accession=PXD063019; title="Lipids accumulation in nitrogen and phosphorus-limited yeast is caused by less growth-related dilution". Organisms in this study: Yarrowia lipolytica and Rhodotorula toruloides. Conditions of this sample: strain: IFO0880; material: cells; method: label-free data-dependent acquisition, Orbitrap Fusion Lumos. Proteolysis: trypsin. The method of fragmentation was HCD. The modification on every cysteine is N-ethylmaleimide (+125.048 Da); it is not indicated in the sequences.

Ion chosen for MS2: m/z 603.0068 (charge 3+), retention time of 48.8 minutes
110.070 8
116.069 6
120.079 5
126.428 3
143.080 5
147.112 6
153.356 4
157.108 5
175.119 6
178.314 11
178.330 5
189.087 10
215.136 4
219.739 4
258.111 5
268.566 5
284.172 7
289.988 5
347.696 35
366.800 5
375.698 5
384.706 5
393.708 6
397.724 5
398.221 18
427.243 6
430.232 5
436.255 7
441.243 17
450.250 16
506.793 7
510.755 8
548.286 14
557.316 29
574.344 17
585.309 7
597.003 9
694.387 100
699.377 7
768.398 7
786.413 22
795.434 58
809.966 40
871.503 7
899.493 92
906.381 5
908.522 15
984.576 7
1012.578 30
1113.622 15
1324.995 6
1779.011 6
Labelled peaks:
- y6, 694.39
- b9, 899.49
- y7, 795.43
- y15^2, 809.97
- y6^2, 347.70
- b10, 1012.58
- b11^2, 557.32
- b8, 786.41
- y7^2, 398.22
- b9-18^2, 441.24
- b9^2, 450.25
- y8, 908.52
- b11, 1113.62
- b2, 189.09
- parent-18^3, 597.00
- imm. H, 110.07
- b8-18, 768.40
- b10^2, 506.79
- y2, 284.17
- b7, 699.38
- a10, 984.58
- a9, 871.50
- y1, 147.11
- b8^2, 393.71
- b8-18^2, 384.71
Call: STASRPVSLITPAELHK (very strong, 99%)
Modifications: none
Elemental formula: C79H135N23O25
Calculated mass: 1805.9999 Da
Mass error: -0.8 ppm
Intensity explained: 77%
Cleavages seen: 8 of 16
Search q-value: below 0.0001
Observed mass: 1805.999 Da
Peptide ends: one end was not made by the enzyme